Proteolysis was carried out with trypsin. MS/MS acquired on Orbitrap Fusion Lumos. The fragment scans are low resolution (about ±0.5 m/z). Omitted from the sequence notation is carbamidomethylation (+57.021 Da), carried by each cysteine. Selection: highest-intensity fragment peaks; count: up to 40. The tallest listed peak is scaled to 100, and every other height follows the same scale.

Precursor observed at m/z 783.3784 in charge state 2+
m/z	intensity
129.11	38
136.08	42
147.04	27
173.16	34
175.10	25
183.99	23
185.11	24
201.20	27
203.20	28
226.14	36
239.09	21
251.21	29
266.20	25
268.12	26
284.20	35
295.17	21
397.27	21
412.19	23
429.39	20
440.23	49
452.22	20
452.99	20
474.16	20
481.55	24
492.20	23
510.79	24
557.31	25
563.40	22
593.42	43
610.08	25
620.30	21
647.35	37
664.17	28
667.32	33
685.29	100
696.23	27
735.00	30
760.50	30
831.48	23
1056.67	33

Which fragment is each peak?
y1-H2O 129.11
imm Y 136.08
y1 147.04
a2 201.20
y2-H2O 266.20
y2 284.20
y3 397.27
b4-H3PO4 412.19
b4-H2O 492.20
y10-H3PO4^2+ 563.40
y11-H3PO4^2+ 620.30
y5 647.35
y6 760.50
y7 831.48
y9 1056.67

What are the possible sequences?
IDNS(+79.97)PQAISYLHK
Probability: 99%
Runners-up: none close